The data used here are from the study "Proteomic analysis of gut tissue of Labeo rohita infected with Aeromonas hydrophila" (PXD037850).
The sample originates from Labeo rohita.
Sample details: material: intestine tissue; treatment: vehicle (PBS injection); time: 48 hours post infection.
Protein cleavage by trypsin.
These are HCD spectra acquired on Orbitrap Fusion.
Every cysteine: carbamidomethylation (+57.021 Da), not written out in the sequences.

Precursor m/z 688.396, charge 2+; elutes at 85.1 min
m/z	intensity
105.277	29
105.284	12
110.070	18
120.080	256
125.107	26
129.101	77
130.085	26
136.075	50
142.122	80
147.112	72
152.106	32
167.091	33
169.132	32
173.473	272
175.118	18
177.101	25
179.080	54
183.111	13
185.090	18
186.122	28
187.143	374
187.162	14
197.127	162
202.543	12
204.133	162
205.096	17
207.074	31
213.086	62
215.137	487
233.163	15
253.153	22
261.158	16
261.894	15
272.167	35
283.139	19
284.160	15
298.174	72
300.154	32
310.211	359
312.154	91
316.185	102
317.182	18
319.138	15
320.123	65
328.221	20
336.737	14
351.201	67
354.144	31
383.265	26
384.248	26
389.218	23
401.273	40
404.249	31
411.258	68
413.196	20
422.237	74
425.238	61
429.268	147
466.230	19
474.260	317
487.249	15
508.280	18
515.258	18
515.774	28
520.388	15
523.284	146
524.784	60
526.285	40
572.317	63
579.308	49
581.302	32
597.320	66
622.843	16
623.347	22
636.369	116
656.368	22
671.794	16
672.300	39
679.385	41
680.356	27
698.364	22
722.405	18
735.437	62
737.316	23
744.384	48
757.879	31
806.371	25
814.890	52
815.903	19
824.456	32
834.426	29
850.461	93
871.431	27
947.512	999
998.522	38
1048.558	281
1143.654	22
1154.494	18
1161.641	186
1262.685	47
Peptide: LTLTPDVITAFGK 0.99
Formula: C64H106N14O19
Monoisotopic mass: 1374.7759 Da
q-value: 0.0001
Protein match: ATP synthase peripheral stalk subunit OSCP, mitochondrial (ROHU_018661, A0A498NAQ8)
Organism: Labeo rohita
Neutral mass: 1374.777 Da
Stretches of unproven order: none
Fragment matches: y9 at 947.512; b2 at 215.137; a2 at 187.143; b3-H2O at 310.211; y9++ at 474.260; y10 at 1048.558; imm(F) at 120.080; y11 at 1161.641; b2-H2O at 197.127; y2 at 204.133; b4 at 429.268; y5 at 523.284; y6 at 636.369; internal TLT at 316.185; y8 at 850.461; internal PDV at 312.154; y1-H2O at 129.101; y4 at 422.237; y1 at 147.112; internal TLT-H2O at 298.174; b4-H2O at 411.258; y3 at 351.201; internal PDVITA at 597.320; y11-H2O++ at 572.317; internal PD at 213.086; y7 at 735.437; internal PDVI at 425.238; y10++ at 524.784; y12 at 1262.685; parent-H2O++ at 679.385; a4 at 401.273; internal PDVIT at 526.285; y2-H2O at 186.122; y10-H2O++ at 515.774; y1-NH3 at 130.085; internal FG-CO at 177.101; y12-H2O++ isotope at 623.347; b3 at 328.221; internal PD-CO at 185.090; b7-H2O at 722.405; internal FG at 205.096; y12-H2O++ at 622.843